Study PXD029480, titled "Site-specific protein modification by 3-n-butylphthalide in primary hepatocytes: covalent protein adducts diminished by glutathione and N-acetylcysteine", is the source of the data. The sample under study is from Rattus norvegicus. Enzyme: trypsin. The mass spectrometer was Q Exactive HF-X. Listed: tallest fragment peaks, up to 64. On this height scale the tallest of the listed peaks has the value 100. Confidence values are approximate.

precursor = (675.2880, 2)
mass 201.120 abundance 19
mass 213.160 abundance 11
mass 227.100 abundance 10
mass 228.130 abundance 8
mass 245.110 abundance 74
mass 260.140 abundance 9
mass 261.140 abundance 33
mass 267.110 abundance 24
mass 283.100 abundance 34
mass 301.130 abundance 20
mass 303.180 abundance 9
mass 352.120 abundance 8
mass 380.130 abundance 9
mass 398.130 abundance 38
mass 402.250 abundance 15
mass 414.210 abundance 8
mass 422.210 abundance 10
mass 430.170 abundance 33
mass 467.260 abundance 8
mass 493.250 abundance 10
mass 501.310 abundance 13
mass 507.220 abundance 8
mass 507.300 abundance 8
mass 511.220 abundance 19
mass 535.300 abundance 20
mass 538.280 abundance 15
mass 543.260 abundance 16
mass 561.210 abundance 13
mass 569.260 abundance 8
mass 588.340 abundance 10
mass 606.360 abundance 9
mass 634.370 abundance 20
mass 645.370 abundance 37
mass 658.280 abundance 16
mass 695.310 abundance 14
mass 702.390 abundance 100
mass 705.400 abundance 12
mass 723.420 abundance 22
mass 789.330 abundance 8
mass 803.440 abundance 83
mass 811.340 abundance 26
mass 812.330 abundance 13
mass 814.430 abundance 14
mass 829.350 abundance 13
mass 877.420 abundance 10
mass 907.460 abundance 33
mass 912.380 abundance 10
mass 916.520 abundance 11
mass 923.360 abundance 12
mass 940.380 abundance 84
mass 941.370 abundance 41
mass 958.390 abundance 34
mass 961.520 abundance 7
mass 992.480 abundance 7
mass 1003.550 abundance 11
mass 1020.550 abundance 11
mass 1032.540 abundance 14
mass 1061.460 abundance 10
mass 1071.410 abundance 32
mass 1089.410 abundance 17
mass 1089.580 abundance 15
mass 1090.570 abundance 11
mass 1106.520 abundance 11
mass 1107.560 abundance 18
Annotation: 261.140 [y2 +IE] | 658.280 [y5 +HEM] | 829.350 [b7] | 958.390 [b8 +E] | 1089.410 [b9 +M] | 283.100 [b3-H2O] | 398.130 [b4-H2O] | 511.220 [b5-H2O] | 811.340 [b7-H2O] | 812.330 [b7-NH3] | 940.380 [b8-H2O] | 941.370 [b8-NH3] | 1071.410 [b9-H2O] | 414.210 [int LYH] | 430.170 [int YHE] | 561.210 [int YHEM]
Best match: EGNDLYHEMIE
Assignment confidence: 65%
Precursor neutral mass: 1348.561 Da